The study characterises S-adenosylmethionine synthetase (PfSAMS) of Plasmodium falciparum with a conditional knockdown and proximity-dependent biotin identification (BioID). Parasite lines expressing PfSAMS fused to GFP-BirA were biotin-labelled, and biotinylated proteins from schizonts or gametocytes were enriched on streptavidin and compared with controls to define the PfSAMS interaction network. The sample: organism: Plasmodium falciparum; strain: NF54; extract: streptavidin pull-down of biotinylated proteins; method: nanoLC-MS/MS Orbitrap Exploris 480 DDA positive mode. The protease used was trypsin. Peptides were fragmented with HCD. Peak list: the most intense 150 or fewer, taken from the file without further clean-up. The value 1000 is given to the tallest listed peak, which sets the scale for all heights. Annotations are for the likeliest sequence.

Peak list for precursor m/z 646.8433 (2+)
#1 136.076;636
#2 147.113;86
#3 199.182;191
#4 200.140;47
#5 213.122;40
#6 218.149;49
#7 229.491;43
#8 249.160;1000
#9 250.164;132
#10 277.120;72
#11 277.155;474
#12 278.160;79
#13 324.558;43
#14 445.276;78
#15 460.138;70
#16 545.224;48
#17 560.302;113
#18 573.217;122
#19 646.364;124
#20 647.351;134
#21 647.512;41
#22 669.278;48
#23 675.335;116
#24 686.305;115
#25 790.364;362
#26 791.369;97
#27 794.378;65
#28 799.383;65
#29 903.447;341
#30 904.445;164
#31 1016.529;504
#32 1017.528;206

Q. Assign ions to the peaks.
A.
y1: 147.113
y2: 218.149
y4: 445.276
y5: 560.302
y6: 675.335
y7: 790.364
y8: 903.447
y9: 1016.529
b2: 277.155
y2-H2O: 200.140
a2: 249.160
immonium Y: 136.076
a2 isotope: 250.164
b2 isotope: 278.160
y7 isotope: 791.369
y8 isotope: 904.445
y9 isotope: 1017.528

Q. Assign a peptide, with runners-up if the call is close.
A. YIIIDDDNIAK, probability 99%

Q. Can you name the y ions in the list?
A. y1, y2, y4, y5, y6, y7, y8 and y9.

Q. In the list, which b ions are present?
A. b2.